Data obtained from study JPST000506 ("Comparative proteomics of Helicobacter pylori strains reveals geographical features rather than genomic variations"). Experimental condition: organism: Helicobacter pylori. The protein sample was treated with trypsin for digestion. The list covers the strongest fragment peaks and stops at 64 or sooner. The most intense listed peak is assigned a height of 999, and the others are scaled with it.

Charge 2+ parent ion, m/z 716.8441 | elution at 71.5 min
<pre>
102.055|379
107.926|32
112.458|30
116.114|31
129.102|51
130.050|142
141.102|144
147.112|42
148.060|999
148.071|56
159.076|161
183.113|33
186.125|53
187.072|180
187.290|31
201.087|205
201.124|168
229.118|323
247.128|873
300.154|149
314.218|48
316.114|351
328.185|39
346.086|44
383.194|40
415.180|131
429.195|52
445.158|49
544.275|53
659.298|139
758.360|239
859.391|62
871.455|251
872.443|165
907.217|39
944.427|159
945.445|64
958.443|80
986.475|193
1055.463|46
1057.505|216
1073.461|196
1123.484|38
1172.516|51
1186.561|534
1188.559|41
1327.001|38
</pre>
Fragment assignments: 148.060 [y(1) +E] | 247.128 [y(2) +V] | 186.125 [b(1) +(+57.02)-K] | 314.218 [b(2) +K] | 544.275 [b(4) +DD] | 659.298 [b(5) +D] | 758.360 [b(6) +V] | 871.455 [b(7) +I] | 986.475 [b(8) +D] | 1057.505 [b(9) +A] | 1186.561 [b(10) +E] | 130.050 [y(1)-H2O] | 229.118 [y(2)-H2O] | 429.195 [y(4)-H2O] | 159.076 [internal DA-CO] | 187.072 [internal DA] | 201.087 [internal AE] | 300.154 [internal IDA] | 316.114 [internal DAE] | 328.185 [internal DVI] | 346.086 [internal DDD] | 415.180 [internal DAEV] | 445.158 [internal DDDV] | 102.055 [immonium E]
Leading candidate: (+57.02)-KKDDDVIDAEVE (confidence 50%) or K(+57.02)KDDDVIDAEVE (confidence 20%) or KK(+57.02)DDDVIDAEVE (confidence 15%)
The fragments leave the site open.
Precursor neutral mass: 1431.674 Da